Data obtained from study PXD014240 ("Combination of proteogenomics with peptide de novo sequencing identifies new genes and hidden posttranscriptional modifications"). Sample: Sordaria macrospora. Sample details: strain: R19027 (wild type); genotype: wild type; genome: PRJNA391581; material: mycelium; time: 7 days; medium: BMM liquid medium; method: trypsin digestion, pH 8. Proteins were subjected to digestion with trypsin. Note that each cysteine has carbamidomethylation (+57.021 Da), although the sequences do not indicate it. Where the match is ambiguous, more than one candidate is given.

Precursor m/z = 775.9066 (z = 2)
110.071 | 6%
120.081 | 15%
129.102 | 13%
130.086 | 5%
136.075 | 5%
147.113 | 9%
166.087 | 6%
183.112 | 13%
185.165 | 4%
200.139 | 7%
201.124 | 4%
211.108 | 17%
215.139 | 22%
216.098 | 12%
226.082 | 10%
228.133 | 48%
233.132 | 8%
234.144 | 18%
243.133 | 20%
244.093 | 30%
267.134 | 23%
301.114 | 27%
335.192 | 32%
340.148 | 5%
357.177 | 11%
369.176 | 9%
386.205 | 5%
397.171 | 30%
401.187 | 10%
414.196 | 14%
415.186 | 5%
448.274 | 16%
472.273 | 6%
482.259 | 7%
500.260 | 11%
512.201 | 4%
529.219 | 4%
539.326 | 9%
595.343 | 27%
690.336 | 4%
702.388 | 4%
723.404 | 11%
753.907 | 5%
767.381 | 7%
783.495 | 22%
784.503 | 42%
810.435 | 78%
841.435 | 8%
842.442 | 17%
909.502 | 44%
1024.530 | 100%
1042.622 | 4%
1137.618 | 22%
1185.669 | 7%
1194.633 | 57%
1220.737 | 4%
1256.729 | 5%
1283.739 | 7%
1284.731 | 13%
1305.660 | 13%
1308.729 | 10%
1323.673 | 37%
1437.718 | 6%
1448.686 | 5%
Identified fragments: 147.113: y1, 234.144: y2, 335.192: y3, 448.274: y4, 595.343: y5, 723.404: y6, 810.435: y7, 909.502: y8, 1024.530: y9, 1137.618: y10, 1194.633: y11, 1323.673: y12, 1437.718: y13, 228.133: b2, 357.177: b3, 414.196: b4, 129.102: y1-H2O, 130.086: y1-NH3, 1305.660: y12-H2O, 211.108: b2-NH3, 340.148: b3-NH3, 397.171: b4-NH3, 200.139: a2, 386.205: a4, 215.139: internal LT, 216.098: internal SQ, 226.082: internal NE-H2O, 244.093: internal NE, 301.114: internal NEG, 120.081: imm. F
Putative peptide: INEGLDVSQFLTSK (prob. 99%)
PTMs: none | Monoisotopic mass: 1549.7988 Da | Error: -0.1 ppm | Share of listed intensity explained: 70% | Bond coverage: 13 of 13 | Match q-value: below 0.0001 | Organism: Sordaria macrospora | Observed mass: 1549.799 Da | Residues the ladder does not order: none